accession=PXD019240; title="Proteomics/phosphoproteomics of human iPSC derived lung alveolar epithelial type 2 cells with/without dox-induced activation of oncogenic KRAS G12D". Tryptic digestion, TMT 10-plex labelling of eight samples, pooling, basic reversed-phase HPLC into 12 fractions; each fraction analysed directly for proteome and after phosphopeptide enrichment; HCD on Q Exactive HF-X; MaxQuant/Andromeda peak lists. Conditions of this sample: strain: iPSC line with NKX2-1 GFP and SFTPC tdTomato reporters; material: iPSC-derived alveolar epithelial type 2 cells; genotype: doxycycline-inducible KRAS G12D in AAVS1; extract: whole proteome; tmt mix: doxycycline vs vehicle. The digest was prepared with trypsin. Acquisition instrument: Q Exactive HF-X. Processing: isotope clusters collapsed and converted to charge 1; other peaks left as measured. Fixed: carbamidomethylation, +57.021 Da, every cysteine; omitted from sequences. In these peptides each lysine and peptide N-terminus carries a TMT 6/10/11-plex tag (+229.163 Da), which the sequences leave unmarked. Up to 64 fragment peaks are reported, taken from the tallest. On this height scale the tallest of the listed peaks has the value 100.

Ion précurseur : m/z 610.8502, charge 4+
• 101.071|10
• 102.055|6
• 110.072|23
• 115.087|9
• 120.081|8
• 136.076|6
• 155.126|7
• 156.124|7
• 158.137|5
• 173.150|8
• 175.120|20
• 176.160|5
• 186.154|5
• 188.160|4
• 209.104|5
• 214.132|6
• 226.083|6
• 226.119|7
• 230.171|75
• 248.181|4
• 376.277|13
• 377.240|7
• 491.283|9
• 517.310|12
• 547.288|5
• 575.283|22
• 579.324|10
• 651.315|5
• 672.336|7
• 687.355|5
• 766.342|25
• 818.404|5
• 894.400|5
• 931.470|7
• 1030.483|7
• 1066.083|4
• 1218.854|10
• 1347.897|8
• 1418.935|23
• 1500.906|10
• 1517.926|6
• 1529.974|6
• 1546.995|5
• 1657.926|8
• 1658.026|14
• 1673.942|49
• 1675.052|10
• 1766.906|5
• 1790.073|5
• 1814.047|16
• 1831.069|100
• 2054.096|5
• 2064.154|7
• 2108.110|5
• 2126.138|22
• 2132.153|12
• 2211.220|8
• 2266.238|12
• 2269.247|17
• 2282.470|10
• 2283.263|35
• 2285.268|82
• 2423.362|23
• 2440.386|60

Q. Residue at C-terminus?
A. K (lysine).

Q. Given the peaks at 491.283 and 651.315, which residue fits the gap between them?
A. The observed gap, 160.032, agrees with the residue mass of cysteine (C) with carbamidomethylation, 160.031.

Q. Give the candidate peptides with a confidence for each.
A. {"FNCDQQAEQKKK": 0.99}

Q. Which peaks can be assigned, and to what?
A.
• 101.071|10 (Imm-Q)
• 102.055|6 (Imm-E)
• 110.072|23 (n/a)
• 115.087|9 (n/a)
• 120.081|8 (Imm-F)
• 136.076|6 (n/a)
• 155.126|7 (n/a)
• 156.124|7 (n/a)
• 158.137|5 (n/a)
• 173.150|8 (n/a)
• 175.120|20 (n/a)
• 176.160|5 (n/a)
• 186.154|5 (n/a)
• 188.160|4 (n/a)
• 209.104|5 (n/a)
• 214.132|6 (n/a)
• 226.083|6 (n/a)
• 226.119|7 (n/a)
• 230.171|75 (whole tag)
• 248.181|4 (n/a)
• 376.277|13 (y1)
• 377.240|7 (b1)
• 491.283|9 (b2)
• 517.310|12 (n/a)
• 547.288|5 (n/a)
• 575.283|22 (n/a)
• 579.324|10 (n/a)
• 651.315|5 (b3)
• 672.336|7 (n/a)
• 687.355|5 (n/a)
• 766.342|25 (b4)
• 818.404|5 (n/a)
• 894.400|5 (b5)
• 931.470|7 (n/a)
• 1030.483|7 (n/a)
• 1066.083|4 (n/a)
• 1218.854|10 (y4)
• 1347.897|8 (y5)
• 1418.935|23 (y6)
• 1500.906|10 (n/a)
• 1517.926|6 (n/a)
• 1529.974|6 (y7-NH3)
• 1546.995|5 (y7)
• 1657.926|8 (n/a)
• 1658.026|14 (y8-NH3)
• 1673.942|49 (n/a)
• 1675.052|10 (y8)
• 1766.906|5 (n/a)
• 1790.073|5 (y9)
• 1814.047|16 (n/a)
• 1831.069|100 (n/a)
• 2054.096|5 (n/a)
• 2064.154|7 (y11)
• 2108.110|5 (n/a)
• 2126.138|22 (n/a)
• 2132.153|12 (n/a)
• 2211.220|8 (n/a)
• 2266.238|12 (n/a)
• 2269.247|17 (n/a)
• 2282.470|10 (n/a)
• 2283.263|35 (n/a)
• 2285.268|82 (n/a)
• 2423.362|23 (n/a)
• 2440.386|60 (prec)

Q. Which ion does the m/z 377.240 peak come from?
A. For m/z 377.240, the assignment is b1: the first residue (F), charge 1+.